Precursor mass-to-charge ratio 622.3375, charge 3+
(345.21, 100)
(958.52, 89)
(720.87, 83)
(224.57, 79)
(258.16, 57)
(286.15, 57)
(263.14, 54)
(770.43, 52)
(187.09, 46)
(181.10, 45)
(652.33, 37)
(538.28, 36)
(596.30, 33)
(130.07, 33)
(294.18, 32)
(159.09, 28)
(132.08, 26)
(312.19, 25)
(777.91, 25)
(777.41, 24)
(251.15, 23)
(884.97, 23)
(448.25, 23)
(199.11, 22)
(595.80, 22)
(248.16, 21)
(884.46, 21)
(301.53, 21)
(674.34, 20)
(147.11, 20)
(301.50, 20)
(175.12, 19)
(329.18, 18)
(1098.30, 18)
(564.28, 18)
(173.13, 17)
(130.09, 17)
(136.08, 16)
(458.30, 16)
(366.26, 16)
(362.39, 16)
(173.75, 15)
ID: PTLLHLDSSARPESVSR
Probability correct: 99%
PTMs: none; Error: +5.6 ppm; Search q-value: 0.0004; Source protein: FMN dependent NADH:quinone oxidoreductase (azoR, A0ABY6IFV2); Protein positions: 2-18; Neutral mass: 1863.991 Da
Annotation: 175.12 y1, 181.10 b2-H2O, 199.11 b2, 294.18 b3-H2O, 312.19 b3, 448.25 y4, 538.28 y10++, 595.80 y11++, 652.33 y12++, 674.34 y6, 720.87 y13++, 777.41 y14++, 777.91 y14++ M+1, 884.46 y16++

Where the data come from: Organism(s): Streptomyces peucetius subsp. caesius. Protein cleavage by trypsin. Instrument: Q Exactive HF; fragmentation: HCD.